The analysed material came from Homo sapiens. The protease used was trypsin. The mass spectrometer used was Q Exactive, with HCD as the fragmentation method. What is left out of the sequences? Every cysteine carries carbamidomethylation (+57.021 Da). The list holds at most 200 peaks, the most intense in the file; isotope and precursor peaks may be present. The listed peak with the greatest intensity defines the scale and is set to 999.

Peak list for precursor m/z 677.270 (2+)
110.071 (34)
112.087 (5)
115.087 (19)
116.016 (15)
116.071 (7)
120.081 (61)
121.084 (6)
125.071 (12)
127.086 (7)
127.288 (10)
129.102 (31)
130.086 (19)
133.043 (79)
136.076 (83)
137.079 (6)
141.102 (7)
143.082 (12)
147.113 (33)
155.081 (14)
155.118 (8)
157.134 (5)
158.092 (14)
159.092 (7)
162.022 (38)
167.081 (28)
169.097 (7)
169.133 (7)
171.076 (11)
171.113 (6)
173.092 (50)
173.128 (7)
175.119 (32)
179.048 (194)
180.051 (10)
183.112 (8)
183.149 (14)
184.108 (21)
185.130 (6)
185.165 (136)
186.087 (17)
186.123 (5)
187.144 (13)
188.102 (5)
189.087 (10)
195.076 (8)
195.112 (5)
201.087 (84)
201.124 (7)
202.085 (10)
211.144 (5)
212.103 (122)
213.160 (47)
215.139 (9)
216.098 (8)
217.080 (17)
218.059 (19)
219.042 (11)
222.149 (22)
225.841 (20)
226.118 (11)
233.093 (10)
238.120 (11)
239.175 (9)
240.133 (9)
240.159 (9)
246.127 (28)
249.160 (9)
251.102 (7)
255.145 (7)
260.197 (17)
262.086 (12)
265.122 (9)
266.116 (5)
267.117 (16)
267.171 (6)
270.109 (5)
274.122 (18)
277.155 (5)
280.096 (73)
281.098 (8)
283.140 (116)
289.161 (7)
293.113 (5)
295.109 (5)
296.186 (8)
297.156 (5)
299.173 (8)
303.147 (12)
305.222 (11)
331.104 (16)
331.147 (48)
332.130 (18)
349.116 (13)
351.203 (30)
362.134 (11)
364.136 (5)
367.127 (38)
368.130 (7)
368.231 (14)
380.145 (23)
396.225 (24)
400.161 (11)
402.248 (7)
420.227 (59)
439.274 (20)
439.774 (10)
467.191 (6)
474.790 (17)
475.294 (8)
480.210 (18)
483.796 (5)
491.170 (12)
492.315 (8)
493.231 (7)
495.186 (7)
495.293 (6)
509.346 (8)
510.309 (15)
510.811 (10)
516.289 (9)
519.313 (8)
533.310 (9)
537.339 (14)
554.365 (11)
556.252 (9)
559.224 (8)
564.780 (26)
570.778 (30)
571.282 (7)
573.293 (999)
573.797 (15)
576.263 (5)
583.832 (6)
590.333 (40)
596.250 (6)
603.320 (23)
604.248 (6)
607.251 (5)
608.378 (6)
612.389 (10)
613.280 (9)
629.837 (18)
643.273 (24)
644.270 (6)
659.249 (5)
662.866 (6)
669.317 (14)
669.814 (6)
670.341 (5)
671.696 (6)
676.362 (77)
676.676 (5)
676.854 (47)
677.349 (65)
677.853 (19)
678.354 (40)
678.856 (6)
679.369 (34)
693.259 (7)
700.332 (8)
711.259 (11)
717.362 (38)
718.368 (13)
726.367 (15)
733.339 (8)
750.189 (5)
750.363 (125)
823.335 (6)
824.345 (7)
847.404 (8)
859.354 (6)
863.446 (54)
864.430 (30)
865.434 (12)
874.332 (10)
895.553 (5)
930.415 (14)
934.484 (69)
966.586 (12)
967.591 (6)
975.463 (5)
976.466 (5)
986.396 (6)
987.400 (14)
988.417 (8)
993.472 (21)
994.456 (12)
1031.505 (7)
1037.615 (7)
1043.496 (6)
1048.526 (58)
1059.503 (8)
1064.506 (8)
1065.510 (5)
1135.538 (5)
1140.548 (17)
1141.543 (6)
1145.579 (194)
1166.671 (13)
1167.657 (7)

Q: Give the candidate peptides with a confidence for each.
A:
1. AEMYSEYLSTC - secure

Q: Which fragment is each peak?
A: 179.048: y1, 280.096: y2, 367.127: y3, 480.210: y4, 643.273: y5, 859.354: y7, 201.087: b2, 332.130: b3, 495.186: b4, 711.259: b6, 874.332: b7, 987.400: b8, 262.086: y2-H2O, 349.116: y3-H2O, 693.259: b6-H2O, 173.092: a2, 467.191: a4, 133.043: C(cam) immonium, 136.076: Y immonium, 137.079: Y immonium isotope, 180.051: y1 isotope, 281.098: y2 isotope, 368.130: y3 isotope